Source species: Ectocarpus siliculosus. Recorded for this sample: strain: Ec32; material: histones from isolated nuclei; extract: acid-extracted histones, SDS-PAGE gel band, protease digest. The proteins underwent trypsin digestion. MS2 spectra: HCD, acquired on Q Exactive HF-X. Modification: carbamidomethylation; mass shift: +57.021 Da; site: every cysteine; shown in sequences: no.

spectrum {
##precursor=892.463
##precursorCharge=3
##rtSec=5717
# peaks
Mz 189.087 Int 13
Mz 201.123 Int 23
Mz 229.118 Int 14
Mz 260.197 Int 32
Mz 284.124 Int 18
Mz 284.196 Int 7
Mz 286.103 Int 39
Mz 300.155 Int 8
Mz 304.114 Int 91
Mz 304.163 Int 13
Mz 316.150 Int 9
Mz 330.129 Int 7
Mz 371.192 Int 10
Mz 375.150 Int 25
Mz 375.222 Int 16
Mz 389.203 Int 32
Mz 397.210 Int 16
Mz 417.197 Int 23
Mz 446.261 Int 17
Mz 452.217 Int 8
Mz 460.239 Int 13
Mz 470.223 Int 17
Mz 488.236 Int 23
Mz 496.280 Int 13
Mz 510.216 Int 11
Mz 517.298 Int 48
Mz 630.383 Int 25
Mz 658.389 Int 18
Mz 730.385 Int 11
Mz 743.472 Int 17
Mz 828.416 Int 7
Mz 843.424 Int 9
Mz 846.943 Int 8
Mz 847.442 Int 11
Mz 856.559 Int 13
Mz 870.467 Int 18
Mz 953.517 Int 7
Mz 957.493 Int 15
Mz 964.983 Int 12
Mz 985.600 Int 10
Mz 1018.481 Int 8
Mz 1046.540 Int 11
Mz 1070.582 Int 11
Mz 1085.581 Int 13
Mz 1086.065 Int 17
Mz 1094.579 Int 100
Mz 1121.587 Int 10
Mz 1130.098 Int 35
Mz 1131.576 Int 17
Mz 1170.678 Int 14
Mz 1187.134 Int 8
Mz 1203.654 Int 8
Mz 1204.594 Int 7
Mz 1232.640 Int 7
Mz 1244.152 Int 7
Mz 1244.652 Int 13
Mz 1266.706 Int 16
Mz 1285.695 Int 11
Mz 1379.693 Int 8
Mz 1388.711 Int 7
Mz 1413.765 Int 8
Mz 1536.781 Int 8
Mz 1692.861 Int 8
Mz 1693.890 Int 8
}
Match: no confident match